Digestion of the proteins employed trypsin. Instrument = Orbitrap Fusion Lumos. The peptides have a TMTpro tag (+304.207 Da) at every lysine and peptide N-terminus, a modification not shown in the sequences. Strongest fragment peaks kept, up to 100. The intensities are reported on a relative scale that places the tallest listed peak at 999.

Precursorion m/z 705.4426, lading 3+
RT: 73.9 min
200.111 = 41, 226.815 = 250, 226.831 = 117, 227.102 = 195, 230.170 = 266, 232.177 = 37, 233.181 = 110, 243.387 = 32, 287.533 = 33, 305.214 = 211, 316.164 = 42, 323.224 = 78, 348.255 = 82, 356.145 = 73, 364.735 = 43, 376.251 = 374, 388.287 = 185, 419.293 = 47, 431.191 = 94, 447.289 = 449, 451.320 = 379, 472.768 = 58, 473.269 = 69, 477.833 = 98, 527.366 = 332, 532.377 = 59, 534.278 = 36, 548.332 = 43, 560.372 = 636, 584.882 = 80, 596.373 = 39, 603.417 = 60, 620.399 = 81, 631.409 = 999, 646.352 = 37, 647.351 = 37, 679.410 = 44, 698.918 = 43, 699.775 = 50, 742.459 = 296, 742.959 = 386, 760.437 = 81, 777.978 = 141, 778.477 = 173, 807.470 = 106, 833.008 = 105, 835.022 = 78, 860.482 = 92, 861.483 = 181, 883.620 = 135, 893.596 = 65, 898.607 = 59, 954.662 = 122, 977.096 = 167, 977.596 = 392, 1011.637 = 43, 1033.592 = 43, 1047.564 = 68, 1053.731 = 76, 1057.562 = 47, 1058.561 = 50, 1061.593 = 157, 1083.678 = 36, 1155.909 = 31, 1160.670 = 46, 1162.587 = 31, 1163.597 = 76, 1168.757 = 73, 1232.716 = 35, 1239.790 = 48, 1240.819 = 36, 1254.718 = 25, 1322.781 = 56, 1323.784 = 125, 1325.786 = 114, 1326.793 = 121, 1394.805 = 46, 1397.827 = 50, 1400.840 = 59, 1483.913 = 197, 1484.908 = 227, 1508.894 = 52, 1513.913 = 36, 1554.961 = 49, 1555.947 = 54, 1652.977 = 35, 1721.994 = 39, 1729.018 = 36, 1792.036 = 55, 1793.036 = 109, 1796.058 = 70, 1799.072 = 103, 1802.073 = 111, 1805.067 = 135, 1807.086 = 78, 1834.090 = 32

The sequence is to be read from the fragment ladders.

For the precursor at m/z 705.4426 in charge state 3+, the neutral mass is 2113.306 Da.

The y-ion series, read from the C-terminus, with a start of 19.018 (water plus a proton):
y1 451.320: +432.302 = K(+304.21)
y2 883.620: +432.300 = K(+304.21)
y3 954.662: +71.042 = A
y4 1053.731: +99.069 = V
y5 1168.757: +115.026 = D
y6 1239.790: +71.033 = A
y8 1483.913: +244.123 = possibly F + P, or L/I + M (order not shown)
y9 1554.961: +71.048 = A
Spacing between the final y ion and MH+: 559.35 = an unread stretch

b series (read from the N-terminus; start 1.007, a proton):
b1 376.251: +375.244 = A with the terminal +304.21
b2 447.289: +71.038 = A
b3 560.372: +113.083 = L/I
b4 631.409: +71.037 = A
b(n) 1061.593: +430.184 = an unread stretch
b(n) 1160.670: +99.077 = V
The whole peptide (MH+ - H2O) lies 935.63 above the last b ion, matching an unread stretch

Result: AALA<gap 244.123>ADVAKK, incomplete where a mass is shown. L stands for leucine or isoleucine, which have the same mass.

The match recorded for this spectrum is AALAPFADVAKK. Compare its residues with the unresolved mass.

244.123 Da is PF, whose residues add up to 244.121.
Calculated mass 2113.308 Da; observed 2113.306 Da.

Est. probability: 99%
Fragment assignments: 305.214 [tag ion], 316.164 [APF internal], 348.255 [a1], 376.251 [b1], 419.293 [a2], 431.191 [PFAD internal], 447.289 [b2], 451.320 [y1], 477.833 [y3++], 527.366 [y4++], 532.377 [a3], 560.372 [b3], 584.882 [y5++], 603.417 [a4], 620.399 [y6++], 631.409 [b4], 742.459 [y8++], 742.959 [y8++ 13C], 777.978 [y9++], 778.477 [y9++ 13C], 883.620 [y2], 954.662 [y3], 1033.592 [a8], 1053.731 [y4], 1061.593 [b8], 1160.670 [b9], 1168.757 [y5], 1239.790 [y6], 1483.913 [y8], 1484.908 [y8 13C], 1554.961 [y9]